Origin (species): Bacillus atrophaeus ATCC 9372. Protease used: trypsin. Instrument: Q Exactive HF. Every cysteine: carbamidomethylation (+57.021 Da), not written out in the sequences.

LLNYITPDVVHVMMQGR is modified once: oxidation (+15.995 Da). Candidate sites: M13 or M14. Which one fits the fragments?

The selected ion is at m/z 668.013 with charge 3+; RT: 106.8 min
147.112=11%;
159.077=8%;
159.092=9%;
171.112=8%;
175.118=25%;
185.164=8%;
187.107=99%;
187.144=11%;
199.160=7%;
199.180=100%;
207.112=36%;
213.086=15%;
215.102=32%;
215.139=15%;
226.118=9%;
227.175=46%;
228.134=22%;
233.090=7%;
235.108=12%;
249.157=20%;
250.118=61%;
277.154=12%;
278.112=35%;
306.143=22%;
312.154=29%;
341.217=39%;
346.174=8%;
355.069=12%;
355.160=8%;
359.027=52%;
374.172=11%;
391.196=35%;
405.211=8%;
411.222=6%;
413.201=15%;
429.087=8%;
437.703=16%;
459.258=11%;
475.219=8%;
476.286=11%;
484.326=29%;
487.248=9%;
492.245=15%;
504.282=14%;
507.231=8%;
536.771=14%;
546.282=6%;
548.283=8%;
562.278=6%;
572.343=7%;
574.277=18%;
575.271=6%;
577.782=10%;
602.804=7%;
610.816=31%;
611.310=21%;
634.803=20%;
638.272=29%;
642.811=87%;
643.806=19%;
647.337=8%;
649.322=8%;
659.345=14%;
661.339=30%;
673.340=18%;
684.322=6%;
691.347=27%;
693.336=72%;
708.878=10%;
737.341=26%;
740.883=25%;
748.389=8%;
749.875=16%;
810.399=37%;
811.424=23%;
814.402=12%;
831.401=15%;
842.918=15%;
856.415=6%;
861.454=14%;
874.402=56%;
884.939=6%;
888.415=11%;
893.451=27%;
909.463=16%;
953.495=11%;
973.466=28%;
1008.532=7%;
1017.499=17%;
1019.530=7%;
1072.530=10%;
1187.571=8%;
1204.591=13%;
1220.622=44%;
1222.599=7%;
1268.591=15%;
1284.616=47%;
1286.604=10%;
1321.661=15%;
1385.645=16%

The site of modification is M14; the peptide is LLNYITPDVVHVMM[Oxidation]QGR. The observation of y4 at 507.231 and b13++ at 748.389 is consistent with M14 and inconsistent with M13.

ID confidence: 95%
Fragment matches: 175.118 (y1) | 199.180 (a2) | 227.175 (b2) | 312.154 (internal-PDV) | 341.217 (b3) | 391.196 (internal-LNY) | 411.222 (internal-PDVV) | 413.201 (internal-TPDV) | 437.703 (y7++) | 476.286 (a4) | 492.245 (internal-NYIT) | 504.282 (b4) | 507.231 (y4) | 536.771 (y9++) | 548.283 (internal-PDVVH) | 574.277 (y5-CH4SO) | 610.816 (y11-CH4SO++) | 638.272 (y5) | 642.811 (y11++) | 661.339 (y12-CH4SO++) | 673.340 (y6-CH4SO) | 684.322 (y12-H2O++) | 693.336 (y12++) | 737.341 (y6) | 748.389 (b13++) | 749.875 (y13++) | 810.399 (y7-CH4SO) | 831.401 (y14++) | 874.402 (y7) | 909.463 (y8-CH4SO) | 973.466 (y8) | 1008.532 (y9-CH4SO) | 1072.530 (y9) | 1187.571 (y10) | 1220.622 (y11-CH4SO) | 1284.616 (y11) | 1321.661 (y12-CH4SO) | 1385.645 (y12)